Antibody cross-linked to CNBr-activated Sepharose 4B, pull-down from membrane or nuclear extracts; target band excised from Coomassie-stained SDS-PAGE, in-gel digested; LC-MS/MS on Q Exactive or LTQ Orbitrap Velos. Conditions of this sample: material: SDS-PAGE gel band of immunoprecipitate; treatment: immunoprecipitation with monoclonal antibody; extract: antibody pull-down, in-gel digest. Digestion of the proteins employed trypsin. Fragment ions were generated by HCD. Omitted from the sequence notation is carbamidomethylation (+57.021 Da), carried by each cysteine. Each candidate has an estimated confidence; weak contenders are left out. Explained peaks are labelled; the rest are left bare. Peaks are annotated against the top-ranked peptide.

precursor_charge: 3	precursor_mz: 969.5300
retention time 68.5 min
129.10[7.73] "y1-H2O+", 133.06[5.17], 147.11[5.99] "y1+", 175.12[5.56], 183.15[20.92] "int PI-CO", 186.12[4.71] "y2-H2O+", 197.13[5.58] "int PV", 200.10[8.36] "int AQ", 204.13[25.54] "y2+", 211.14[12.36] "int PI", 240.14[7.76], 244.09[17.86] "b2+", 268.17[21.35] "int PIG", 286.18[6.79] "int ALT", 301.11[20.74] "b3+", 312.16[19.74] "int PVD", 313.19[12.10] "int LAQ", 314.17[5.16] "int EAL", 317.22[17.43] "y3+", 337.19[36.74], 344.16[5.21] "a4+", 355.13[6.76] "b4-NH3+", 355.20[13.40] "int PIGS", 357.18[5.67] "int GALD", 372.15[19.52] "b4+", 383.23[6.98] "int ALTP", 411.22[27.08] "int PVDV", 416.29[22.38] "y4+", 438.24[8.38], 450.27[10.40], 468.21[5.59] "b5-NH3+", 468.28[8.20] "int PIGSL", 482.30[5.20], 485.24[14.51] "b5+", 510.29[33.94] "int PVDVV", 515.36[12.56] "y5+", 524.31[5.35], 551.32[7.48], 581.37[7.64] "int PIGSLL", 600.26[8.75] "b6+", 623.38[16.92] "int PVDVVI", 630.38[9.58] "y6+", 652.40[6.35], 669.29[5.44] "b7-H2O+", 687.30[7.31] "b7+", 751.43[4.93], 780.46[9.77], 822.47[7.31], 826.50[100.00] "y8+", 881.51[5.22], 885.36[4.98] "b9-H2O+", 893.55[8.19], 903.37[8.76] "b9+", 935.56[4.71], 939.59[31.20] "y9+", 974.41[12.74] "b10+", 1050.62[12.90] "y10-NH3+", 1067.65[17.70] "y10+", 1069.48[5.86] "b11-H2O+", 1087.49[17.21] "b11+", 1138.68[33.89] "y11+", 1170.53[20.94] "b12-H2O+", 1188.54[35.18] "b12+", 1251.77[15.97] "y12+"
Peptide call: DQGALDSSEALTPIGSLLAQLPVDVVIGK [99%]
Modified residues: none
Calculated mass: 2905.5648 Da
Error: +1.2 ppm
Intensity explained: 85%
Bond coverage: 21 of 28
Taxon: Homo sapiens